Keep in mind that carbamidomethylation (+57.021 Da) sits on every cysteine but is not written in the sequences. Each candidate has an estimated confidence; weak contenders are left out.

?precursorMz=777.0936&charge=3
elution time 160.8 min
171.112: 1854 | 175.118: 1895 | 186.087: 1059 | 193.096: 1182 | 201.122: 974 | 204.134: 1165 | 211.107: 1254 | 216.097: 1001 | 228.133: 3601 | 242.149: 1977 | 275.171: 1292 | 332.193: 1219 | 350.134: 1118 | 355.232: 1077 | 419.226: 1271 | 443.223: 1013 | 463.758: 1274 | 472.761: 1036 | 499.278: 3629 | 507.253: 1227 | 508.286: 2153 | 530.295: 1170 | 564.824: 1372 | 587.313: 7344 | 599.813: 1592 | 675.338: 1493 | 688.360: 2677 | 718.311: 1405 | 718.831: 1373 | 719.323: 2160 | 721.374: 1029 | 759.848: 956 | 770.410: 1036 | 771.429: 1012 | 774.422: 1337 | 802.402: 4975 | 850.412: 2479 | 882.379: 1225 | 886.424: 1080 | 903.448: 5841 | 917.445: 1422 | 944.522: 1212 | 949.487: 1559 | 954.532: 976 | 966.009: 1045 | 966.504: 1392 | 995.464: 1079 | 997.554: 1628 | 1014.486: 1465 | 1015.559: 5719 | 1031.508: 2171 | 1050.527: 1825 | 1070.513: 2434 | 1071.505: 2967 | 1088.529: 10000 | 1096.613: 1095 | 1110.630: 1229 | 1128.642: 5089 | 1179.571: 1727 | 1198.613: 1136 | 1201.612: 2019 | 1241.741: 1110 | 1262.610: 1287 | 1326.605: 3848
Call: AVAIMKSAATALIGQTNTPASGGAK
Certainty: 0.90
Next best: n/a
Mods: none
Calculated monoisotopic mass: 2328.2471 Da
Mass error: +5.1 ppm
Explained intensity: 64%
Backbone bonds with an ion: 15 of 24
Neutral mass: 2328.259 Da
Order taken from the database: A1-V2, M5-T10, P19-A20, G23-K25
Annotated peaks:
171.112: 1854 "b2" | 175.118: 1895 "?" | 186.087: 1059 "internal GQ" | 193.096: 1182 "?" | 201.122: 974 "y2-NH3" | 204.134: 1165 "?" | 211.107: 1254 "?" | 216.097: 1001 "internal TN" | 228.133: 3601 "?" | 242.149: 1977 "b3" | 275.171: 1292 "y3" | 332.193: 1219 "y4" | 350.134: 1118 "?" | 355.232: 1077 "b4" | 419.226: 1271 "y5" | 443.223: 1013 "y10-H2O++" | 463.758: 1274 "b10-H2O++" | 472.761: 1036 "b10++" | 499.278: 3629 "b11-H2O++" | 507.253: 1227 "y11-H2O++" | 508.286: 2153 "b11++" | 530.295: 1170 "?" | 564.824: 1372 "b12++" | 587.313: 7344 "y7" | 599.813: 1592 "?" | 675.338: 1493 "?" | 688.360: 2677 "y8" | 718.311: 1405 "?" | 718.831: 1373 "?" | 719.323: 2160 "?" | 721.374: 1029 "?" | 759.848: 956 "?" | 770.410: 1036 "y17-H2O++" | 771.429: 1012 "?" | 774.422: 1337 "?" | 802.402: 4975 "y9" | 850.412: 2479 "?" | 882.379: 1225 "?" | 886.424: 1080 "y10-NH3" | 903.448: 5841 "y10" | 917.445: 1422 "?" | 944.522: 1212 "b10" | 949.487: 1559 "?" | 954.532: 976 "?" | 966.009: 1045 "?" | 966.504: 1392 "?" | 995.464: 1079 "?" | 997.554: 1628 "b11-H2O" | 1014.486: 1465 "y11-NH3" | 1015.559: 5719 "b11" | 1031.508: 2171 "y11" | 1050.527: 1825 "?" | 1070.513: 2434 "y12-H2O" | 1071.505: 2967 "y12-NH3" | 1088.529: 10000 "y12" | 1096.613: 1095 "?" | 1110.630: 1229 "b12-H2O" | 1128.642: 5089 "b12" | 1179.571: 1727 "?" | 1198.613: 1136 "?" | 1201.612: 2019 "y13" | 1241.741: 1110 "?" | 1262.610: 1287 "?" | 1326.605: 3848 "?"

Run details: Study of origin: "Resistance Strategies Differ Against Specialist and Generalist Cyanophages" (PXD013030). Recorded for this sample: organism: Synechococcus; treatment: cyanophage infection. Protease used: trypsin. How were the spectra acquired? On Q Exactive, using HCD.